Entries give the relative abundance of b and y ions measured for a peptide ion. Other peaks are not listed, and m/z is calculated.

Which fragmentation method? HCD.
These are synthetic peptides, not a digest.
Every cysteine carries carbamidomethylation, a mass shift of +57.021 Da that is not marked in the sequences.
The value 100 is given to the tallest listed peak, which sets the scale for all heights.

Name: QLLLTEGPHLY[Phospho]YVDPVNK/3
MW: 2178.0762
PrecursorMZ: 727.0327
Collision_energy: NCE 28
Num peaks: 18
147.113 8 y1
242.150 26 b2
261.156 33 y2
355.234 20 b3
360.224 2 y3
457.277 100 y4
572.304 3 y5
595.778 2 y9++
664.308 7 y10++
712.834 7 y11++
741.345 33 y12++
805.866 12 y13++
856.390 70 y14++
912.932 37 y15++
969.474 42 y16++
1026.016 2 y17++
1077.465 4 y8
1481.682 13 y12

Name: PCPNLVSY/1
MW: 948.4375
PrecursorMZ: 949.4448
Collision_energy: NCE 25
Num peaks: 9
258.091 29 b2
269.113 1 y2
469.186 20 b4
481.266 1 y4
582.270 68 b5
681.339 100 b6
692.361 98 y6
768.371 26 b7
852.392 10 y7

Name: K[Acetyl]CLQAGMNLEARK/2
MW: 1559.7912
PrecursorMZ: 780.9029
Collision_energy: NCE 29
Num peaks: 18
147.113 4 y1
331.143 71 b2
374.251 23 y3
444.228 32 b3
503.294 16 y4
572.286 15 b4
615.835 7 y11++
616.378 4 y5
643.323 16 b5
695.850 34 y12++
707.850 5 b12++
730.421 17 y6
861.461 16 y7
918.483 82 y8
989.520 100 y9
1117.578 58 y10
1230.662 79 y11
1390.693 17 y12

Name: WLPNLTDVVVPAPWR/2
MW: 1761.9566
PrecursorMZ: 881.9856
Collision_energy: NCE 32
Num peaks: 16
175.119 7 y1
300.171 7 b2
458.251 13 y3
529.288 3 y4
624.350 3 b5
626.341 100 y5
725.409 47 y6
732.404 14 y13++
788.946 1 y14++
824.478 51 y7
923.546 33 y8
1038.573 40 y9
1139.621 58 y10
1252.705 24 y11
1366.748 13 y12
1463.801 48 y13

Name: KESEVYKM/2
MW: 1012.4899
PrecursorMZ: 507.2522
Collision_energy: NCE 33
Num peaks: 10
150.058 52 y1
278.153 59 y2
432.727 26 b7++
441.217 22 y3
474.219 22 b4
573.288 56 b5
736.351 100 b6
756.360 44 y6
864.446 30 b7
885.402 52 y7

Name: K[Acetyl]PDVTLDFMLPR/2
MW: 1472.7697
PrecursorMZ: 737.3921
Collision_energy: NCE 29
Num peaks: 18
175.119 6 y1
268.166 24 b2
272.172 24 y2
383.193 34 b3
385.256 7 y3
482.261 30 b4
516.296 5 y4
583.309 6 b5
652.339 40 y11++
663.365 37 y5
696.393 5 b6
778.392 29 y6
891.476 39 y7
958.488 18 b8
992.523 100 y8
1091.592 23 y9
1206.619 56 y10
1303.672 61 y11

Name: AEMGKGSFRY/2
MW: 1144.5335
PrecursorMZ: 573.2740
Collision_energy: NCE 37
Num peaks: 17
182.081 8 y1
201.087 54 b2
338.182 3 y2
379.203 8 y6++
389.149 1 b4
407.714 13 y7++
473.234 16 y8++
482.737 1 b9++
485.251 5 y3
537.755 2 y9++
572.283 13 y4
574.265 2 b6
629.304 100 y5
757.399 21 y6
814.421 77 y7
945.461 41 y8
1074.504 2 y9

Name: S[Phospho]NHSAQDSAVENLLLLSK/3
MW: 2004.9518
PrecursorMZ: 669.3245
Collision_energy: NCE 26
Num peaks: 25
147.113 9 y1
234.145 35 y2
347.229 26 y3
353.121 3 b6++
454.151 16 b8++
460.313 31 y4
489.669 21 b9++
514.821 9 y9++
539.203 11 b10++
573.397 43 y5
603.725 9 b11++
660.746 11 b12++
686.481 17 y6
705.235 10 b6
717.288 28 b13++
773.830 5 b14++
800.524 56 y7
820.262 10 b7
907.294 10 b8
929.567 100 y8
978.331 67 b9
1028.635 41 y9
1077.400 12 b10
1099.672 11 y10
1320.485 4 b12

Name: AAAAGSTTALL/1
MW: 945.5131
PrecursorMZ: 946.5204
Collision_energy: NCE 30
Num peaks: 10
143.081 14 b2
214.119 70 b3
245.186 18 y2
285.156 56 b4
342.177 100 b5
429.209 46 b6
530.257 34 b7
631.305 96 b8
702.342 88 b9
815.426 32 b10

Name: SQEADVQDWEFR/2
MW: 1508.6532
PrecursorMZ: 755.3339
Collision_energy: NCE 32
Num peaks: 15
175.119 13 y1
216.098 100 b2
322.187 34 y2
345.140 36 b3
416.178 7 b4
451.230 16 y3
531.205 9 b5
630.273 3 b6
637.309 54 y4
752.336 32 y5
880.395 56 y6
979.463 49 y7
1094.490 52 y8
1165.527 54 y9
1294.570 59 y10

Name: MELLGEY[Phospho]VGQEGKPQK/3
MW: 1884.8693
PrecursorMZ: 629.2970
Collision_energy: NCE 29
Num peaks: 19
147.113 10 y1
261.090 59 b2
372.224 23 y3
374.174 33 b3
436.235 4 y8++
487.258 4 b4
557.341 10 y5
607.284 9 y10++
671.806 7 y11++
686.383 12 y6
700.316 100 y12++
756.858 52 y13++
813.400 51 y14++
871.463 24 y8
877.922 13 y15++
916.352 2 b7
970.532 13 y9
1213.561 4 y10
1399.625 2 y12

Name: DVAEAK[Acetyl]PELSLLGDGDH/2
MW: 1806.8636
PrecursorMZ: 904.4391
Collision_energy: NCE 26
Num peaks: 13
156.077 2 y1
215.103 3 b2
286.140 5 b3
415.182 12 b4
486.219 14 b5
500.174 10 y5
613.258 5 y6
656.325 17 b6
661.833 11 y12++
813.374 4 y8
1152.553 100 y11
1322.659 13 y12
1393.696 9 y13